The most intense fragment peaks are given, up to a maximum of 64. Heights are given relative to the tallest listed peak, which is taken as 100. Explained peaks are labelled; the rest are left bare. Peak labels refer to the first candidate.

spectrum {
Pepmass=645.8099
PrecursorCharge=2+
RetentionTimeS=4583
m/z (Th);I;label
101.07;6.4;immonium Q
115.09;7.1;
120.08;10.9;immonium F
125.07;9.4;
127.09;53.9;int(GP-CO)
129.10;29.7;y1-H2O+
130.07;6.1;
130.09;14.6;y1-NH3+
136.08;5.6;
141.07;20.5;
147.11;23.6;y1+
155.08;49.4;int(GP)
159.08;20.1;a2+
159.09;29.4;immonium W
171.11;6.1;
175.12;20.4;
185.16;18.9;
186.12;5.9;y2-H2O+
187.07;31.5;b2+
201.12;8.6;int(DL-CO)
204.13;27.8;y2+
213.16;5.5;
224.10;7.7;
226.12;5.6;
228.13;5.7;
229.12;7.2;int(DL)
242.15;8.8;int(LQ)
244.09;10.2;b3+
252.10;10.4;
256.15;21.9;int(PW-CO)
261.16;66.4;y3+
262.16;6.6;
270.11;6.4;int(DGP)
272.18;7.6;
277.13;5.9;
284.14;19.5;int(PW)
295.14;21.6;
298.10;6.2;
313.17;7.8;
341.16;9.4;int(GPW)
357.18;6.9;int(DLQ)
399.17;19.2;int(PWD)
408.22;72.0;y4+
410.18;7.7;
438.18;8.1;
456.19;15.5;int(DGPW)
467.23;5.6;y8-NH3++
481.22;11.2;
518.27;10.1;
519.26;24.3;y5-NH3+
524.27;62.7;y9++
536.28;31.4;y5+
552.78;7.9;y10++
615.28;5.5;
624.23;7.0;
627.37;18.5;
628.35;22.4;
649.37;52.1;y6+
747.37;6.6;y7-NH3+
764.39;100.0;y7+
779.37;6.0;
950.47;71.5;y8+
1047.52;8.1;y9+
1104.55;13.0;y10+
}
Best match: ADGPWDLQFGGK [99%]
PTMs: none
Molecular formula: C59H83N15O18
Monoisotopic mass: 1289.6041 Da
Error: +0.9 ppm
Share of listed intensity explained: 77%
Backbone bonds with an ion: 10 of 11
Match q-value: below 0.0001
Protein match: Vitamin B12-dependent ribonucleotide reductase (Pden_0951, A1B0L8)
Position in protein: 207-218
Organism: Paracoccus denitrificans
Precursor neutral mass: 1289.605 Da
Order not fixed by the main ion series: A1-D2

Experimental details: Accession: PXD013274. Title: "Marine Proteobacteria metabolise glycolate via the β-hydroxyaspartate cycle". Sample species: Paracoccus denitrificans PD1222. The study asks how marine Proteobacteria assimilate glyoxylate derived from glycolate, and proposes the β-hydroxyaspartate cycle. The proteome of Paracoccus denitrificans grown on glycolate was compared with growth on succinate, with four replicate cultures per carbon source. Conditions of this sample: strain: PD1222; material: cells; time: mid-exponential phase; extract: SDS lysate, tryptic peptides (SP3). Digestion was done with trypsin. Run on Q Exactive.